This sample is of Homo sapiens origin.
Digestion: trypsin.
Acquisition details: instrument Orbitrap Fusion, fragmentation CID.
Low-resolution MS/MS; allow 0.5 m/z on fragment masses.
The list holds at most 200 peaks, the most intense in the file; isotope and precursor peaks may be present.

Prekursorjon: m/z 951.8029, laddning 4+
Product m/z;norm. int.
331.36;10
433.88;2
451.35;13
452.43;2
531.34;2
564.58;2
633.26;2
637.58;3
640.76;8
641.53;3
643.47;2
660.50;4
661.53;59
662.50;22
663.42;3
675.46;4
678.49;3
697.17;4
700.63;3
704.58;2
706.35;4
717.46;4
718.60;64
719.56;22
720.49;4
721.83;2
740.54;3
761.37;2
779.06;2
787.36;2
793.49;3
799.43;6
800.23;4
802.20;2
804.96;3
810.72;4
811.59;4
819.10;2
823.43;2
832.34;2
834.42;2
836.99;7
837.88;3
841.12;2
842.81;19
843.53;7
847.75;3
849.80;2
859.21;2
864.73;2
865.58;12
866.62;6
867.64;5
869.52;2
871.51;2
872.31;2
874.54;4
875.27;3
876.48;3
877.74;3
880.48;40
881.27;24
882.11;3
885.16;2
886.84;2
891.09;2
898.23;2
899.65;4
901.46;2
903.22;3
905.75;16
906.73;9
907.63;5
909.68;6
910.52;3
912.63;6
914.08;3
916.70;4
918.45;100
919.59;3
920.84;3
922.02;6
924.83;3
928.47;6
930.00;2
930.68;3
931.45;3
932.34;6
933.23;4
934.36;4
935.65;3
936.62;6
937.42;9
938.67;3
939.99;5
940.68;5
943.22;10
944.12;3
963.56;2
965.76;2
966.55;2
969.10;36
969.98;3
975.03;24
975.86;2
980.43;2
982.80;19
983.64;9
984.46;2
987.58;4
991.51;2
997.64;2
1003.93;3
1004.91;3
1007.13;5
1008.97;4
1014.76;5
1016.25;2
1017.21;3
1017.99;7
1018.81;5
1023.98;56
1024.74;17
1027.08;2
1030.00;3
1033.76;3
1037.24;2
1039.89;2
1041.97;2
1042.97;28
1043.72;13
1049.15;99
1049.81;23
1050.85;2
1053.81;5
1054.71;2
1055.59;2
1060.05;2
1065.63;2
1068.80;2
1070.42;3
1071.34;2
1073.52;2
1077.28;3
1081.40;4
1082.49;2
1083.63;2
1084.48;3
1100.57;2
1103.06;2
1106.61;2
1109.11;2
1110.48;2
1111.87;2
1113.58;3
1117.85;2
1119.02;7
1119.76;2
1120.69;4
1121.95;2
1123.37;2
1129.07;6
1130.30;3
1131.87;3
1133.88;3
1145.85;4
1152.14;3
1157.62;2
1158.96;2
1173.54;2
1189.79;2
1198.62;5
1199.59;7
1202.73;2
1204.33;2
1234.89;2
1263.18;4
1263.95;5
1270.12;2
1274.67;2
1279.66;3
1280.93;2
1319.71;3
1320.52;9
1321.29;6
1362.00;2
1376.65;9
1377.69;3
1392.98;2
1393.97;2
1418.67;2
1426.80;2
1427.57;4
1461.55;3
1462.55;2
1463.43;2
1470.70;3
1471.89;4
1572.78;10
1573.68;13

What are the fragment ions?
mz,ion
451.35,y1
661.53,y3
331.36,y3++
718.60,y4
865.58,y5
842.81,y17+++
1023.98,y22+++
1042.97,y23+++
678.49,b3
905.75,b6
982.80,b15++
1376.65,b19++
1572.78,b23++
452.43,y1 iso1
662.50,y3 iso1
719.56,y4 iso1
866.62,y5 iso1
906.73,b6 iso1

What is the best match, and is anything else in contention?
[+304.2071]-LFIGGLPNYLNDDQVK[+304.2071]ELLTSFGPLK[+304.2071]
Match confidence: almost certain

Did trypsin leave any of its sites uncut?
The count is 1, after K16.

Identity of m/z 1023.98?
Ion: y22+++. m/z: 1023.98. Corresponds to the last 22 residues (GLPNYLNDDQVKELLTSFGPLK), charge 3+.

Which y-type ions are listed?
y1, y3, y4, y5, y17, y22 and y23.

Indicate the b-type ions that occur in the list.
b3, b6, b15, b19 and b23.